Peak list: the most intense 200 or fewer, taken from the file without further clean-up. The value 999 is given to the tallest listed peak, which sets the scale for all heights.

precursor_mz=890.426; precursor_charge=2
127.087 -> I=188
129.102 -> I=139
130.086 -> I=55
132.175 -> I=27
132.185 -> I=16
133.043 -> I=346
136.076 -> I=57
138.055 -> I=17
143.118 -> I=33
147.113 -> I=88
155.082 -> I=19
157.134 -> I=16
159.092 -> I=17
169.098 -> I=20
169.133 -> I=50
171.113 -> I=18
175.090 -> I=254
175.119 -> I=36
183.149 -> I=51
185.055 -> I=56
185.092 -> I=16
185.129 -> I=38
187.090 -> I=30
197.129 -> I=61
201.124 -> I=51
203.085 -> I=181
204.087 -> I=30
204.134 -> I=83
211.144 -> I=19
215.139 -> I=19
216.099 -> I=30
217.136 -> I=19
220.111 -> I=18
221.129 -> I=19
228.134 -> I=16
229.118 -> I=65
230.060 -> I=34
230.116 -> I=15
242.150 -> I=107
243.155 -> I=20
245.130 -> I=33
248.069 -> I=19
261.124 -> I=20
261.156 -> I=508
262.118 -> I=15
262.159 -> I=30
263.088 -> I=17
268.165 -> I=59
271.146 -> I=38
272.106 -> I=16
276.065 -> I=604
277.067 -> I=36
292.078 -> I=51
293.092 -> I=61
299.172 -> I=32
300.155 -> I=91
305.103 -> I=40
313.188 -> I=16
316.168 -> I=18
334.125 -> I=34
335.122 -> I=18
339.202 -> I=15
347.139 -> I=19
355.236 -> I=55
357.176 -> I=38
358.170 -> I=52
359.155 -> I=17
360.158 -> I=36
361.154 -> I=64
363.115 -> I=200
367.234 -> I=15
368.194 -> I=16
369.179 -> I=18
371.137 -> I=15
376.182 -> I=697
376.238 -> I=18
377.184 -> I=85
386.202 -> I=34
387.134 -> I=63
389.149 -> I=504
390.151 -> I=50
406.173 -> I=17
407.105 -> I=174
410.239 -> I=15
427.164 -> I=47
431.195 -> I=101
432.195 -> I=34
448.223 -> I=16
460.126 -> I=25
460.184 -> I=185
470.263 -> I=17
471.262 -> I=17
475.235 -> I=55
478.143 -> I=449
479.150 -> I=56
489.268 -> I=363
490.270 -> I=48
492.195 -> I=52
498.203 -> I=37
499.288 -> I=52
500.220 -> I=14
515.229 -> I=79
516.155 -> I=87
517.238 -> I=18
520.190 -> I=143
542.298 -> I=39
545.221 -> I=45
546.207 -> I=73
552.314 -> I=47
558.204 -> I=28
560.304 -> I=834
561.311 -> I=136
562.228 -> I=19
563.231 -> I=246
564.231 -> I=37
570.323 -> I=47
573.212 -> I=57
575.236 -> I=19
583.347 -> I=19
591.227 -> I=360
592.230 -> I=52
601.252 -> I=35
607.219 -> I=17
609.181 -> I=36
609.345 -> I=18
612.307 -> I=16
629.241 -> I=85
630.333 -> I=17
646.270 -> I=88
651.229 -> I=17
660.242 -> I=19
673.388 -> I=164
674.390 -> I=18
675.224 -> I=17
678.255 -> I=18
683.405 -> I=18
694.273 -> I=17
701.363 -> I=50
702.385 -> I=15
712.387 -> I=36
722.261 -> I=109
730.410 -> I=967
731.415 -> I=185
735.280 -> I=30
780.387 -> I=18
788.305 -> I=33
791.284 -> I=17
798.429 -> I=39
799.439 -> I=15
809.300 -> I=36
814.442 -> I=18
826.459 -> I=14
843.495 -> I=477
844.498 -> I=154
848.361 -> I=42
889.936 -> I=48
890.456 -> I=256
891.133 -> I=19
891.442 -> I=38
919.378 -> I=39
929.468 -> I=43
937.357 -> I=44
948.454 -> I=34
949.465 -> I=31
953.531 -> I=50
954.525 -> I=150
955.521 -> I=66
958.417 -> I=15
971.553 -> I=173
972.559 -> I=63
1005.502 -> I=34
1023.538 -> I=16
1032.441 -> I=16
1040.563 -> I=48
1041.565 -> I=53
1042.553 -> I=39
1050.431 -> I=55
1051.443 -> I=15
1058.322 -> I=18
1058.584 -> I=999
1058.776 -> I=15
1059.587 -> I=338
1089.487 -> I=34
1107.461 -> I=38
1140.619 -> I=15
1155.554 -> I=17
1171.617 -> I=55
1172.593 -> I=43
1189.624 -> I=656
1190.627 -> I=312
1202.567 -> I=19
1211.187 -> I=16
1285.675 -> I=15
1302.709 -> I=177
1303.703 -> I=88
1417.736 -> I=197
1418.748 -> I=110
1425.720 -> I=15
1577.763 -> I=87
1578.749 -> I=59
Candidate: AMC[+57.0215]DLMSQLGIAIDGGK - 0.99
Modified residues: carbamidomethylation on C3 | Elemental formula: C73H126N20O25S3 | Explained intensity: 76% | Bond coverage: 15 of 16 | Protein: Phosphoribosylformylglycinamidine synthase (PSYICH_LOCUS4758, A0A9P0CKA6) | Precursor neutral mass: 1778.837 Da
Ion assignments: y1-H2O (129.102); y1-NH3 (130.086); imm. C(cam) (133.043); int(LG-CO) (143.118); y1 (147.113); int(IA-CO) (157.134); int(LG) (171.113); a2 (175.090); int(IA) (185.129); int(DL-CO) (201.124); b2 (203.085); b2 iso1 (204.087); y2 (204.134); int(SQ) (216.099); int(LM-CO) (217.136); int(DL) (229.118); int(QL) (242.150); int(QL) iso1 (243.155); int(LM) (245.130); int(C[+57.0215]D-CO) (248.069); y3 (261.156); y3 iso1 (262.159); int(C[+57.0215]D) (276.065); int(C[+57.0215]D) iso1 (277.067); int(MC[+57.0215]) (292.078); int(QLG) (299.172); int(AID) (300.155); a3 (335.122); int(MSQ) (347.139); int(LGIA) (355.236); int(AIDG) (357.176); y4-H2O (358.170); y4-NH3 (359.155); int(DLM) (360.158); b3 (363.115); y4 (376.182); y4 iso1 (377.184); int(SQLG) (386.202); int(C[+57.0215]DL) (389.149); int(C[+57.0215]DL) iso1 (390.151); int(MC[+57.0215]D) (407.105); b4 (478.143); b4 iso1 (479.150); y5 (489.268); y5 iso1 (490.270); int(MC[+57.0215]DL) (520.190); y6-H2O (542.298); y6 (560.304); y6 iso1 (561.311); a5 (563.231); a5 iso1 (564.231); b5-H2O (573.212); b5 (591.227); b5 iso1 (592.230); y7 (673.388); y7 iso1 (674.390); a6 (694.273); b6 (722.261); y8 (730.410); y8 iso1 (731.415); y15-H2O++ (780.387); b7-H2O (791.284); b7 (809.300); y9 (843.495); y9 iso1 (844.498); b8 (937.357); y10-NH3 (954.525); y10-NH3 iso1 (955.521); y10 (971.553); y10 iso1 (972.559); b9-H2O (1032.441); y11-NH3 (1041.565); y11 (1058.584); y11 iso1 (1059.587); b10 (1107.461); y12-H2O (1171.617); y12-NH3 (1172.593); y12 (1189.624); y12 iso1 (1190.627); y13-NH3 (1285.675); y13 (1302.709); y13 iso1 (1303.703); y14 (1417.736); y14 iso1 (1418.748); y15 (1577.763)

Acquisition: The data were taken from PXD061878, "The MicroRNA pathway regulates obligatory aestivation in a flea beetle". Organism: Psylliodes chrysocephalus. Experimental condition: material: whole body, adult females (pool of 4). Enzymatic digestion was performed using trypsin. MS/MS on Q Exactive, fragmentation by HCD.